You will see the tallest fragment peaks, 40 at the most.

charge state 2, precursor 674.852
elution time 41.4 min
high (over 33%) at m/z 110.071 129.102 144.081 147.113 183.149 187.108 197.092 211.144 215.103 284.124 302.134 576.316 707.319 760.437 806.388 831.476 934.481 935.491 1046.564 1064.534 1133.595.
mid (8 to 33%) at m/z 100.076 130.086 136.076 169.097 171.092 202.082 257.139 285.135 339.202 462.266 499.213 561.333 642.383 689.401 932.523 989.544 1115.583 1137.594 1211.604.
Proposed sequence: N[Deamidated]SVIKVPMMNSK
Confidence: fair
Measured neutral mass: 1347.689 Da
Peak labels: y1-H2O 129.10 | y1-NH3 130.09 | y1 147.11 | b3-H2O 284.12 | b3 302.13 | b6 642.38 | y6 707.32 | y7 806.39 | y8 934.48

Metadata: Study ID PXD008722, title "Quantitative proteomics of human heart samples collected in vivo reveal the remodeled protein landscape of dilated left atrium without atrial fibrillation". This sample is of Homo sapiens origin. Conditions of this sample: material: right atrium biopsy; clinical group: mitral valve regurgitation; fraction: 4. Protein digestion was performed with trypsin. Instrument = Q Exactive; fragmentation = HCD.